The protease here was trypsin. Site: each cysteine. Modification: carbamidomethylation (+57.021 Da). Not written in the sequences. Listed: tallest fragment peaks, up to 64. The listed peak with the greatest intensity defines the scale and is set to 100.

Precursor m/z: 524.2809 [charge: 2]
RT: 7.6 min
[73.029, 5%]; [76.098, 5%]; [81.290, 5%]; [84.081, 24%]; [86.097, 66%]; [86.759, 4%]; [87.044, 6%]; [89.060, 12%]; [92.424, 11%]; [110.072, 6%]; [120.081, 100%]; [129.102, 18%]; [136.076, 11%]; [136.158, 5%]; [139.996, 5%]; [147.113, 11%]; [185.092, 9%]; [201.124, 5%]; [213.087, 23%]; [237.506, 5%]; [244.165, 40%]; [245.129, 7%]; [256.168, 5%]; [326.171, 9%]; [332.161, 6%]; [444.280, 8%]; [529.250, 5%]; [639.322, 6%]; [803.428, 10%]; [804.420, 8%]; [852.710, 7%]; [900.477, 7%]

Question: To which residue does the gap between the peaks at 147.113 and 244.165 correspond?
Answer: Gap of 97.052 observed, consistent with residue mass 97.053 for proline (P).

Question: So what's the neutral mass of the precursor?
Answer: M = (m/z − 1.00728) × 2 = 1046.547 Da.

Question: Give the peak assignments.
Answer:
147.113 y1 +K
244.165 y2 +P
444.280 y4 +SL
803.428 y7 +DLM
900.477 y8 +P
245.129 b2 +FP
129.102 y1-H2O
332.161 a3
185.092 internal PD-CO
201.124 internal SL
213.087 internal PD
326.171 internal PDL
84.081 immonium K-NH3
86.097 immonium L/I
120.081 immonium F
804.420 y7 iso1

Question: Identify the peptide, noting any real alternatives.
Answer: FPDLMSLPK
ID confidence: very strong, 99%

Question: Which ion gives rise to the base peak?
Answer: mz=120.081; ion=immonium F; description=the immonium ion of phenylalanine

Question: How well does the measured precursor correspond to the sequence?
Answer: The expected m/z is 524.2808, making the error +0.2 ppm.

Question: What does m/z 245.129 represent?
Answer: The identity of the m/z 245.129 peak is b2: the first 2 residues (FP), charge 1+.

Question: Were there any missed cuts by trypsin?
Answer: No.